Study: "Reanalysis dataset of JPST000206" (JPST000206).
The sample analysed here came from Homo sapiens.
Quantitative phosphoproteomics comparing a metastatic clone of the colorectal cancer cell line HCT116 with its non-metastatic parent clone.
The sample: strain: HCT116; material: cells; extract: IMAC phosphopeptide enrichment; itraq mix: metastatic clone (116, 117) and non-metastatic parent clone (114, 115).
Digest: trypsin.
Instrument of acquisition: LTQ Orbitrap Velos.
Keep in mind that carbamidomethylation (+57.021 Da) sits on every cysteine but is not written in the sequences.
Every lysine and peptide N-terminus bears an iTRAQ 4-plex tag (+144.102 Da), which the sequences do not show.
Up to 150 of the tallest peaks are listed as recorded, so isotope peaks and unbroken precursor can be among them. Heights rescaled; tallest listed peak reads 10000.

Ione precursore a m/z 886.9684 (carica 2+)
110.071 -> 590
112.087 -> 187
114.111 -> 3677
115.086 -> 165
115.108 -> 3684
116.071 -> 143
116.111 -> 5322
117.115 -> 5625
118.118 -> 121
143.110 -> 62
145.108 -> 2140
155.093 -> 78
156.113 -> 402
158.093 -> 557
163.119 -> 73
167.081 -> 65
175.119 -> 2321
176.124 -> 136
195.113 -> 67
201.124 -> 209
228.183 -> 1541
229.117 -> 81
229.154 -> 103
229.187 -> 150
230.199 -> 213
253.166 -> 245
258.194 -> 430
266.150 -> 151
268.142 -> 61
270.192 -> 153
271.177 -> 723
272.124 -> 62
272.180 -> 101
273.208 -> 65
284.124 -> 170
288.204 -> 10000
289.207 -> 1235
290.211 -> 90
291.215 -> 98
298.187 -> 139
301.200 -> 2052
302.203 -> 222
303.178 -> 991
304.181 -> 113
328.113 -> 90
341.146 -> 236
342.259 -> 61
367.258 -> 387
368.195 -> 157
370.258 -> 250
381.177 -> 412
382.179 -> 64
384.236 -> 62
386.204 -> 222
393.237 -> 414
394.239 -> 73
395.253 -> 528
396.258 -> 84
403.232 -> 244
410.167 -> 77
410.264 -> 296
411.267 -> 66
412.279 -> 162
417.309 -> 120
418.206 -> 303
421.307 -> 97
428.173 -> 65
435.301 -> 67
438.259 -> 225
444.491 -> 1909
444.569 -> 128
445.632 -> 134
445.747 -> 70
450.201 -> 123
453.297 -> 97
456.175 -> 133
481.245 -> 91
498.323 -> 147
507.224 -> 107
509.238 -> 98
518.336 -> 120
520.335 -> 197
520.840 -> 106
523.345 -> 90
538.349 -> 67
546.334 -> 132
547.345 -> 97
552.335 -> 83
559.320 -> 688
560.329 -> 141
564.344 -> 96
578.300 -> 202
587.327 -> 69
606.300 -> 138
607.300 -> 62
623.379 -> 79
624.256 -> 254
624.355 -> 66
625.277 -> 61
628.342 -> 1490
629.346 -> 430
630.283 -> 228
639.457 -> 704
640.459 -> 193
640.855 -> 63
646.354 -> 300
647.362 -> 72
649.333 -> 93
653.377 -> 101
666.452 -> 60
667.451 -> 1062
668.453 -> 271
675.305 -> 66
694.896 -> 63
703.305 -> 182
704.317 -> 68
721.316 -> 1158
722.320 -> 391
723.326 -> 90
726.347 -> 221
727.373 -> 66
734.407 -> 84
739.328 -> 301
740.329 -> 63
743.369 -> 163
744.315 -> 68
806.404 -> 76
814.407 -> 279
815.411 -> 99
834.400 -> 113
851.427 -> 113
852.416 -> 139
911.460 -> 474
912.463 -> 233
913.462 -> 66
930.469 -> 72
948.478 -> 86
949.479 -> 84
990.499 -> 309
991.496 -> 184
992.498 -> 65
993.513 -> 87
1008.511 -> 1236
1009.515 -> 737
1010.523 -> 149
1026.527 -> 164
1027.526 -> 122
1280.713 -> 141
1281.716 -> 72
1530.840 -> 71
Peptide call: LHKPPADS(+79.97)GVDLR
Posterior probability: 0.99
PTMs: phosphorylation on S8 | Monoisotopic mass: 1771.9226 Da | Error: -0.2 ppm | Intensity explained: 72% | Bonds covered: 7 of 12 | Species: Homo sapiens | Observed mass: 1771.922 Da
What each peak is:
110.071	imm. H
112.087	imm. R-17
114.111	tag reporter
115.108	tag reporter
116.111	tag reporter
117.115	tag reporter
118.118	tag reporter+i
145.108	cleaved tag
158.093	y1-17
175.119	y1
176.124	y1+i
195.113	internal PP
201.124	internal DL-28
229.117	internal DL
230.199	a1
258.194	b1
266.150	internal PPA
270.192	y2-18
271.177	y2-17
272.124	internal GVD
272.180	y2-17+i
284.124	internal PAD
288.204	y2
289.207	y2+i
290.211	y2+2i
342.259	internal KP-28
367.258	a2
370.258	internal KP
381.177	internal PPAD
382.179	internal PPAD+i
386.204	y3-17
395.253	b2
396.258	b2+i
403.232	y3
410.264	internal HK
411.267	internal HK+i
538.349	internal KPPA
559.320	y5
560.329	y5+i
628.342	y6-98
629.346	y6-98+i
639.457	a3
640.459	a3+i
640.855	y11-98^2
667.451	b3
668.453	b3+i
743.369	b11^2
814.407	y8-98
815.411	y8-98+i
911.460	y9-98
912.463	y9-98+i
913.462	y9-98+2i
1008.511	y10-98
1009.515	y10-98+i
1010.523	y10-98+2i
1280.713	y11-98
1281.716	y11-98+i